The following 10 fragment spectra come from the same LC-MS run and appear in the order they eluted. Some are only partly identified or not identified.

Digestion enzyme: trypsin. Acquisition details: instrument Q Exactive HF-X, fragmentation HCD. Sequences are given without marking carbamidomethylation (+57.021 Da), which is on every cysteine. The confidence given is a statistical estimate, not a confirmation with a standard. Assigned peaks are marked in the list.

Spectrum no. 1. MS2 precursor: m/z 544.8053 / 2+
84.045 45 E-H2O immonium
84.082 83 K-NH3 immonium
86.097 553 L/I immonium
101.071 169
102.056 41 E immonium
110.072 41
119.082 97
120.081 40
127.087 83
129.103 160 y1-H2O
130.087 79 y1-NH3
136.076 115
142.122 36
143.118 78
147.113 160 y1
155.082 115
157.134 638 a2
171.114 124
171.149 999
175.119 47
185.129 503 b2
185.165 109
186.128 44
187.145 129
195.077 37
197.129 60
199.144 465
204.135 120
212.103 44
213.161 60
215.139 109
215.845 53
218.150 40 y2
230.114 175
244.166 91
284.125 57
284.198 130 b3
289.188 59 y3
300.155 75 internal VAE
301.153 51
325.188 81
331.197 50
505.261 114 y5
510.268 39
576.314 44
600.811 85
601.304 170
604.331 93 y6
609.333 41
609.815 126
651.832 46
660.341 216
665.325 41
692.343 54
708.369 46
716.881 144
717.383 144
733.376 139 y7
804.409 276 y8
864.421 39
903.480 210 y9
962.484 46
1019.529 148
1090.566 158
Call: AIVAEVSEAAK selected as M+1
Reliability: very strong, 99%
PTMs: none | Theoretical neutral mass: 1086.5921 Da | Matched intensity: 39%

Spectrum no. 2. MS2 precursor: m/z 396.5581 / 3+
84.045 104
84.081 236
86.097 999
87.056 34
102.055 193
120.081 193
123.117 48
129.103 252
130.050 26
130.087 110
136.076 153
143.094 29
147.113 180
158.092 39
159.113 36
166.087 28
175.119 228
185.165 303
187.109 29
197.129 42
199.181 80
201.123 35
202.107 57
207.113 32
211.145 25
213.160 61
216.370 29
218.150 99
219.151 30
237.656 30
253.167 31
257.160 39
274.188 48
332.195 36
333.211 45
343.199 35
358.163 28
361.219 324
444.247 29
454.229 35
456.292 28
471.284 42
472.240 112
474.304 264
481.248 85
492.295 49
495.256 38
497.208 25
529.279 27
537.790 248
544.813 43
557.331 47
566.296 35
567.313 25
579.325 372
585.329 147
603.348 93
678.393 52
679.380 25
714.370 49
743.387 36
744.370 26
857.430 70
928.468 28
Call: none found

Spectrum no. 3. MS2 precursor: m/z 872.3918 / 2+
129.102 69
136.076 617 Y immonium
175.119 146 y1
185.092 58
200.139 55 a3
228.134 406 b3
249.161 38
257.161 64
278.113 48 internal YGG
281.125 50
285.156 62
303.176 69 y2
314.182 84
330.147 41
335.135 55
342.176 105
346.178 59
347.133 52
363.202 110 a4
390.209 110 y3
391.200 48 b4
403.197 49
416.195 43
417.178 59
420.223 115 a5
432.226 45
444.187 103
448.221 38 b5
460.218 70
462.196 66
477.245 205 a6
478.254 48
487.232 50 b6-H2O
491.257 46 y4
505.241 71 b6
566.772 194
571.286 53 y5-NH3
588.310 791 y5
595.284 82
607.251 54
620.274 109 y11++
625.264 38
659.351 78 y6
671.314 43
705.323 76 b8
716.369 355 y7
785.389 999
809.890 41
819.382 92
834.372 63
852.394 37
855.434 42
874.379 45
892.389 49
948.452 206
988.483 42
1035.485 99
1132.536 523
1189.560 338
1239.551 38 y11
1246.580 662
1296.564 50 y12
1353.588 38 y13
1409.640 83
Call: GGLYGGP[Oxidation]SYCGAPTSQR
Reliability: moderate, 65%

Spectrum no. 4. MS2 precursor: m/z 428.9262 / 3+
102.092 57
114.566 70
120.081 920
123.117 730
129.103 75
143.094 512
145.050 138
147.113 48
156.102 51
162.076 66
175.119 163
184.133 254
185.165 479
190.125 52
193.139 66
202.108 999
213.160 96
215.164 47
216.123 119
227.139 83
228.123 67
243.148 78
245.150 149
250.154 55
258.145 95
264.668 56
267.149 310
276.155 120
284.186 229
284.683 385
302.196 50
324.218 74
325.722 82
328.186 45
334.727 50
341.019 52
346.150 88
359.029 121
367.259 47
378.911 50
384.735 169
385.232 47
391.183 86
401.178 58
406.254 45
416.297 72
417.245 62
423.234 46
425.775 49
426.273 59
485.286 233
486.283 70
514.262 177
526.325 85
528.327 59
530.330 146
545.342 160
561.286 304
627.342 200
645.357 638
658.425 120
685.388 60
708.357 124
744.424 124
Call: unknown

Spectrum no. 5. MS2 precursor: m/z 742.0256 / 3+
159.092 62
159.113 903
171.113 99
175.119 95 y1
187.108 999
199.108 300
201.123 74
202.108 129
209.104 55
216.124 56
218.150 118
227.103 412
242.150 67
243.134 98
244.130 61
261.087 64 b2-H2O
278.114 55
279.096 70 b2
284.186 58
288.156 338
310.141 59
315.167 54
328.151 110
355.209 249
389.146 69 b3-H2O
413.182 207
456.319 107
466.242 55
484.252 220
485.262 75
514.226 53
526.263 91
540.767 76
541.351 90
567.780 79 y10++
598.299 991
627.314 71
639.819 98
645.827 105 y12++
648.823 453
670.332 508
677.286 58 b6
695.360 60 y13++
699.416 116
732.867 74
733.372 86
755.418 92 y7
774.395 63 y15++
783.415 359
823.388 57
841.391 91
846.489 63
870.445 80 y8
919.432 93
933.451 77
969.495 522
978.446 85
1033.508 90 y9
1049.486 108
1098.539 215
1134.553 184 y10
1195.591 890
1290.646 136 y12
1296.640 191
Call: [Formyl]-YSQGNVSAVGVTYDGHTALTR
Reliability: very weak, 35%

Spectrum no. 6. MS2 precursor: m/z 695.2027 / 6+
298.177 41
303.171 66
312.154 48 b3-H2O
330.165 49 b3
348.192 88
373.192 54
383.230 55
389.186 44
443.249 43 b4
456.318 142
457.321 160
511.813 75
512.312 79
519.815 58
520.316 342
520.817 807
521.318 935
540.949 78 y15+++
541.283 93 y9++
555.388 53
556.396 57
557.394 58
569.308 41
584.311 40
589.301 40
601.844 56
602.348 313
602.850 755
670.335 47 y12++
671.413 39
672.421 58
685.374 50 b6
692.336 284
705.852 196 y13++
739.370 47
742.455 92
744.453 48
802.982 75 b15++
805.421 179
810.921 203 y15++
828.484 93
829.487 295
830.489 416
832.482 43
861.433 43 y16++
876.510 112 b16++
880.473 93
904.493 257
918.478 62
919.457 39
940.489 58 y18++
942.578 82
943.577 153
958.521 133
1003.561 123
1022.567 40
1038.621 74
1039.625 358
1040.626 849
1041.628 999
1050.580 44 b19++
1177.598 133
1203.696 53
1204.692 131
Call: DTLLLELKRTPPAGVFYQGWSATPIANGSLGHDIHHPR selected as M+1
Reliability: strong, 90%
PTMs: none | Theoretical neutral mass: 4164.1657 Da | Matched intensity: 11%

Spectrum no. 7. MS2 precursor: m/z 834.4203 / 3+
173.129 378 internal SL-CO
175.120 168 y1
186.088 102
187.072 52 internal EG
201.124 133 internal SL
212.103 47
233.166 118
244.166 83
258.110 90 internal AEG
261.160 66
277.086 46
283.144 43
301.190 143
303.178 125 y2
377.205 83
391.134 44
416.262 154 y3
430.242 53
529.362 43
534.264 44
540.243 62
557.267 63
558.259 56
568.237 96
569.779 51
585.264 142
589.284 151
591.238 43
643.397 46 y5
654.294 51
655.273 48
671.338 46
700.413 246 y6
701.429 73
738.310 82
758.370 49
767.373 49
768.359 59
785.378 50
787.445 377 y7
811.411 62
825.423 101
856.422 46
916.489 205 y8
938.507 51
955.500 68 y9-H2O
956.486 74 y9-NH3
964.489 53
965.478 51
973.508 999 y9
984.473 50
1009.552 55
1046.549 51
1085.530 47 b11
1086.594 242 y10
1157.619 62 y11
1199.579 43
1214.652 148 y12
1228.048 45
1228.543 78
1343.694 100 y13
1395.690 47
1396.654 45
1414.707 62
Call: NSNDGVSLAQVAEGALGESGNILQR selected as M+2
Reliability: very strong, 98%
PTMs: none | Theoretical neutral mass: 2498.2361 Da | Matched intensity: 56%

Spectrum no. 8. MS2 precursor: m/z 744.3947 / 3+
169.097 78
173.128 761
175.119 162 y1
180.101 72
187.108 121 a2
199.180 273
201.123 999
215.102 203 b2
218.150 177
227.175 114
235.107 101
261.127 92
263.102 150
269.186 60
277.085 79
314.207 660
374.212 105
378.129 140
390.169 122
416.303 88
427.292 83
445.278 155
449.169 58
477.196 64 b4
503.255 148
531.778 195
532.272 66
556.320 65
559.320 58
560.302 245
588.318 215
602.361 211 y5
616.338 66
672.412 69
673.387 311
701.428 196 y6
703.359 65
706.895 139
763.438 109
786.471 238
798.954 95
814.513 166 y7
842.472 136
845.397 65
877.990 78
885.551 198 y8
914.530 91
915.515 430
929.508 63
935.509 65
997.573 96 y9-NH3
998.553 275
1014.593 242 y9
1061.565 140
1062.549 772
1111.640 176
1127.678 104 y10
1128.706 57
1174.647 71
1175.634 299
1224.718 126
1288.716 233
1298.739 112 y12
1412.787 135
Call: VDFDAAAIQ[Deamidated]GNLEALVADLKR selected as M+1
Reliability: moderate, 75%
Alternatives: VDFDAAAIQGN[Deamidated]LEALVADLKR selected as M+1 - very weak, 10%

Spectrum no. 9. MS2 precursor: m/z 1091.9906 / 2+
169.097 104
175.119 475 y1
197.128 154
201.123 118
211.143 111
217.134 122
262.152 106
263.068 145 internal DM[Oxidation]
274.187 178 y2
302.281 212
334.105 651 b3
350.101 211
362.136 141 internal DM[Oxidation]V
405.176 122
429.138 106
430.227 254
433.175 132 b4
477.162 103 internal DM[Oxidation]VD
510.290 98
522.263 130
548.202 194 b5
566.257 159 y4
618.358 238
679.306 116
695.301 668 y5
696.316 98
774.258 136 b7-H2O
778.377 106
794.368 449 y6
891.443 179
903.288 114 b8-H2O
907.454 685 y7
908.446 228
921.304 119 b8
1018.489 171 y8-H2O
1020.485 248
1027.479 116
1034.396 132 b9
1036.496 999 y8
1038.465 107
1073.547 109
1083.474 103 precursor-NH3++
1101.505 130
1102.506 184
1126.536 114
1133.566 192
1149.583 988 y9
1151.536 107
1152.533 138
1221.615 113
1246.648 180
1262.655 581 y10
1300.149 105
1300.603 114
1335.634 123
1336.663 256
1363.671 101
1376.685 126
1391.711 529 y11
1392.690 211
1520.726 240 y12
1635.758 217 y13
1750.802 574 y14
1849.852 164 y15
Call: ADM[Oxidation]VDDEELLELVEM[Dioxidation]EVR
Reliability: strong, 90%
PTMs: oxidation on M3 and dioxidation on M15 | Theoretical neutral mass: 2181.9657 Da | Matched intensity: 62%

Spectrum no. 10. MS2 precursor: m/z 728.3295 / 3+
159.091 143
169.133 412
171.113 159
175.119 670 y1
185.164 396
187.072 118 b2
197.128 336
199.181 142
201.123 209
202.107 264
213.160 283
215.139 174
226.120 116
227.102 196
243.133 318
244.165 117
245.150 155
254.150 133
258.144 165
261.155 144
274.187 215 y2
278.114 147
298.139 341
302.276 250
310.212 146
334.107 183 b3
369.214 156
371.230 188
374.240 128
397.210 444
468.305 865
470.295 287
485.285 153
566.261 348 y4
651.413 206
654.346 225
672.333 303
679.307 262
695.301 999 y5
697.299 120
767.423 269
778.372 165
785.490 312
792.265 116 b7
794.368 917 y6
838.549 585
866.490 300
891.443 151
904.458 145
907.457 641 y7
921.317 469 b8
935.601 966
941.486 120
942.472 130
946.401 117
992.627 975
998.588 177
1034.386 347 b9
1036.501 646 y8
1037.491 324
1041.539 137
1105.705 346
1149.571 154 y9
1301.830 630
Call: ADM[Oxidation]VDDEELLELVEM[Dioxidation]EVR
Reliability: strong, 90%
PTMs: oxidation on M3 and dioxidation on M15 | Theoretical neutral mass: 2181.9657 Da | Matched intensity: 29%